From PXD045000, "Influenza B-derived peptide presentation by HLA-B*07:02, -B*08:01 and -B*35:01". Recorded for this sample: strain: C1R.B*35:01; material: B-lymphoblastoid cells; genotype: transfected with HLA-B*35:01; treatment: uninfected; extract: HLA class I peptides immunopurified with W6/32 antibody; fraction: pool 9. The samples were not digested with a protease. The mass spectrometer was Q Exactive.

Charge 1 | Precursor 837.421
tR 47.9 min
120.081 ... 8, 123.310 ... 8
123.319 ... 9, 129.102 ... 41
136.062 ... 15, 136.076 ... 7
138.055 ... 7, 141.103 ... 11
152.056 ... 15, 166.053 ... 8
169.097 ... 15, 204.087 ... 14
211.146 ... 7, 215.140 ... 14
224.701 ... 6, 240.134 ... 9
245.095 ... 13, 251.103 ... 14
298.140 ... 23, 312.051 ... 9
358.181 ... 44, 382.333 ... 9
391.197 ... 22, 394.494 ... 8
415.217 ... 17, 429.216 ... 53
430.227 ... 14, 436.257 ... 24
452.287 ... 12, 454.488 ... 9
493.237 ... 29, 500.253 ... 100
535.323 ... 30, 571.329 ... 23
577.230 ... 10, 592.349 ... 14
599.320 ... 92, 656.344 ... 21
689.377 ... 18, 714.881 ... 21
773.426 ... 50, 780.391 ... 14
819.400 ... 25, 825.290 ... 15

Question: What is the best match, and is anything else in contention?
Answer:
#1 M[Oxidation]PLAAVGY	99%

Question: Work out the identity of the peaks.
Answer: b2 +M[Oxidation]P = 245.095 | b3 +L = 358.181 | b4 +A = 429.216 | b5 +A = 500.253 | b6 +V = 599.320 | b7 +G = 656.344 | y4-H2O = 391.197 | b5-CH4SO = 436.257 | b6-CH4SO = 535.323 | b7-CH4SO = 592.349 | a6 = 571.329 | prec-H2O = 819.400 | PLAAV internal = 452.287 | imm(Y) = 136.076

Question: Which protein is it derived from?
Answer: Angio-associated migratory cell protein (AAMP, Q13685), residues 329 to 336.